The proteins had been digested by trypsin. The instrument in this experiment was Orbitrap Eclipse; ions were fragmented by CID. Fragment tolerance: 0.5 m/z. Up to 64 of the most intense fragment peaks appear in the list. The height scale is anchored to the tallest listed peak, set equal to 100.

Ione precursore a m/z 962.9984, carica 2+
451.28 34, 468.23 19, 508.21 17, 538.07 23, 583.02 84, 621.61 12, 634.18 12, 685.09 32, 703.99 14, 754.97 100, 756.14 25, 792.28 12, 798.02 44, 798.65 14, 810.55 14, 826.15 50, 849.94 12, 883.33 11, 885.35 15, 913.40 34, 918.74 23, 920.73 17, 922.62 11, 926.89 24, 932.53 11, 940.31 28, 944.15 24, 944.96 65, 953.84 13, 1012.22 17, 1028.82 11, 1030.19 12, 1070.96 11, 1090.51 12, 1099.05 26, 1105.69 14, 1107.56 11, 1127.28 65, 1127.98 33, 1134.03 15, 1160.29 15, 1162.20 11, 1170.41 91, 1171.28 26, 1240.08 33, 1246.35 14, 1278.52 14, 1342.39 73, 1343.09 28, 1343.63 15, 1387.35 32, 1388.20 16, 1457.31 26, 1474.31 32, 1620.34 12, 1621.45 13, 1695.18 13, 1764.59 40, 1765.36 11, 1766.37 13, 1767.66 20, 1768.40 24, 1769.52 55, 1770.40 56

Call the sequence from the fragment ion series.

The precursor is at m/z 962.9984, its charge is 2+, and its neutral mass is 1923.982 Da.

The y ladder begins at 19.018 (water plus a proton) and is read from the C-terminus:
y1 451.28: +432.26 = K(+304.21)
y2 538.07: +86.79 = S
y3 685.09: +147.02 = F
y4 798.02: +112.93 = L/I
y5 913.40: +115.38 = D
y7 1170.41: +257.01 = possibly A + W, or E + Q, or R + T
y9 1342.39: +171.98 = possibly A + T, or D + G
y10 1457.31: +114.92 = D
From the final y ion to the full peptide (MH+): 467.68 = Y with the terminal +304.21

The b series is read from the N-terminus and starts from a proton (1.007):
b1 468.23: +467.22 = Y with the terminal +304.21
b2 583.02: +114.79 = D
b4 754.97: +171.95 = possibly A + T, or D + G
b5 826.15: +71.18 = A
b6 1012.22: +186.07 = W
b7 1127.28: +115.06 = D
b9 1387.35: +260.07 = possibly E + M, or F + L/I, or L/I + M(+15.99), or P + Y
b10 1474.31: +86.96 = S
Remainder from the last b ion to MH+ minus water: 432.67 = K(+304.21)

From these steps alone: (+304.21)-YD[171.95]AWDLFSK(+304.21). L stands for leucine or isoleucine, which have the same mass.

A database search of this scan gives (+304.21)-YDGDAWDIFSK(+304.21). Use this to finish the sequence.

- GD: calculated 172.048, observed 171.95
Peptide mass: 1923.986 Da (calculated).

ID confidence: near certain
Interpreted peaks:
451.28,y1
468.23,b1
538.07,y2
583.02,b2
685.09,y3
754.97,b4
756.14,b4 isotope
798.02,y4
826.15,b5
913.40,y5
953.84,parent-H2O^2+
1012.22,b6
1127.28,b7
1170.41,y7
1171.28,y7 isotope
1342.39,y9
1387.35,b9
1388.20,b9 isotope
1457.31,y10
1474.31,b10